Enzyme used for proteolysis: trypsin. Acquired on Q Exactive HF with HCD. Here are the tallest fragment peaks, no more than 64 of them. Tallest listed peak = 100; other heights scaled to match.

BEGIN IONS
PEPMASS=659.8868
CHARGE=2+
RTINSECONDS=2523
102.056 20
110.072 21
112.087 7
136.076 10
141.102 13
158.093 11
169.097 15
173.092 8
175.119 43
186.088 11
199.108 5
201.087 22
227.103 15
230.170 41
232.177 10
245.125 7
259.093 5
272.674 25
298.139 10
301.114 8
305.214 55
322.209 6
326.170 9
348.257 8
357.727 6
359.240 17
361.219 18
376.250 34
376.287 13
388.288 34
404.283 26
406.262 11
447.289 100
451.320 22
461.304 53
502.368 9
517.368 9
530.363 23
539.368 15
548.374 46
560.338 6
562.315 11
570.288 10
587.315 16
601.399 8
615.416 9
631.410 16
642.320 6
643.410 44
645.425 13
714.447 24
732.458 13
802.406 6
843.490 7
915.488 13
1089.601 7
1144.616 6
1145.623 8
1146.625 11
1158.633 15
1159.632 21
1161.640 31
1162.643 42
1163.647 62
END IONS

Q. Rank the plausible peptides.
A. [TMTpro]-VLNTPEVSR (99%)

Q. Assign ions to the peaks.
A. 175.119 -> y1, 361.219 -> y3, 587.315 -> y5, 802.406 -> y7, 915.488 -> y8, 404.283 -> b1, 517.368 -> b2, 631.410 -> b3, 732.458 -> b4, 158.093 -> y1-NH3, 245.125 -> y2-NH3, 570.288 -> y5-NH3, 714.447 -> b4-H2O, 376.287 -> a1, 102.056 -> imm. E, 112.087 -> imm. R-NH3, 305.214 -> intact tag